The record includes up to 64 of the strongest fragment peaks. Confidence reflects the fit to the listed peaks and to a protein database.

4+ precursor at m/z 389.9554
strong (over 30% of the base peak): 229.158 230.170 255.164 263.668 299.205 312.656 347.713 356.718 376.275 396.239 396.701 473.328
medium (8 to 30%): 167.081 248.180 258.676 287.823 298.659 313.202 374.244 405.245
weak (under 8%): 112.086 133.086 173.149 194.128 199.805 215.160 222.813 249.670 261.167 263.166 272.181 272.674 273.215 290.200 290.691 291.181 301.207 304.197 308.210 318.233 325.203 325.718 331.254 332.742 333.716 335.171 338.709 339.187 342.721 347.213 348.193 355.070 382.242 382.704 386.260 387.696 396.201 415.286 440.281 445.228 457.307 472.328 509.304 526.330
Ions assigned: {"y1 +K[TMT6plex]": 376.275, "y2 +P": 473.328, "b1 +[TMT6plex]-A": 301.207, "b2 +R": 457.307, "b2++": 229.158, "b3++ +S[Phospho]": 312.656, "b2-NH3": 440.281, "b3-H3PO4": 526.330, "b3-H3PO4++": 263.668, "b4-H3PO4++": 313.202, "b5-H3PO4++": 396.701, "b6-H3PO4++": 445.228, "a1": 273.215, "immonium R-NH3": 112.086, "tag ion": 230.170}
Suggested sequence: [TMT6plex]-ARS[Phospho]VS[Phospho]PPPK[TMT6plex] (99%)
PTMs: a TMT 6/10/11-plex tag on the N-terminus, phosphorylation on S3, phosphorylation on S5 and a TMT 6/10/11-plex tag on K9 | Precursor mass error: -0.4 ppm | Explained intensity: 52% | Taxon: Homo sapiens | Neutral mass: 1555.792 Da

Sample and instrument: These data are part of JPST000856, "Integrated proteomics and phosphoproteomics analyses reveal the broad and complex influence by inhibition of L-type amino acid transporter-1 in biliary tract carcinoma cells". The sample is from Homo sapiens. Recorded for this sample: strain: HuCCT1; material: biliary tract cancer cells; extract: IMAC phosphopeptide enrichment. Enzyme: trypsin. MS instrument: Q Exactive.